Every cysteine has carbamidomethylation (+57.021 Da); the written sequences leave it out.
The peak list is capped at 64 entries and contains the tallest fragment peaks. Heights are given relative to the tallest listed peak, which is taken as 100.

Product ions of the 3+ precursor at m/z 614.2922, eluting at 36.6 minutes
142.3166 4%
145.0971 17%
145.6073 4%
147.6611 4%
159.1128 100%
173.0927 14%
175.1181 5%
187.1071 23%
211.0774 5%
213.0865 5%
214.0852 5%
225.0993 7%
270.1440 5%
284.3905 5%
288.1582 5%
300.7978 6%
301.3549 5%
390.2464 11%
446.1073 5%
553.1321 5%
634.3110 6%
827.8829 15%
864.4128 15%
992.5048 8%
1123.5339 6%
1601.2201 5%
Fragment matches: a(2)+ = 159.1128, b(2)+ = 187.1071, TA-CO internal = 145.0971, y(14)++ = 827.8829, y(7)+ = 864.4128, TA internal = 173.0927, y(3)+ = 390.2464, y(8)+ = 992.5048, y(9)+ = 1123.5339, y(5)+ = 634.3110, b(3)-H2O+ = 270.1440, b(3)+ = 288.1582, y(1)+ = 175.1181
Suggested sequence: SVTAEETMKTEEDKSR, confident, 99%
Molecular formula: C73H125N21O32S; Theoretical neutral mass: 1839.8520 Da; Precursor error: +1.5 ppm; Intensity explained: 78%; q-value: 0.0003; Protein: Solute carrier organic anion transporter family member (Slco2a1, A0ABK0LZZ1); Species: Rattus norvegicus; Order not shown by the fragments: S1-V2, A4-T7, T10-E11, E12-D13, K14-S15

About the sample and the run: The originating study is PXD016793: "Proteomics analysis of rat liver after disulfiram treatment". The analysed material came from Rattus norvegicus. Conditions of this sample: strain: Sprague-Dawley; material: liver; treatment: none (standard diet alone); dose: 0 mg/kg body weight; medium: standard diet; time: 12 weeks. The peptides result from digestion with trypsin. Fragmentation was carried out by HCD, with Q Exactive as the instrument.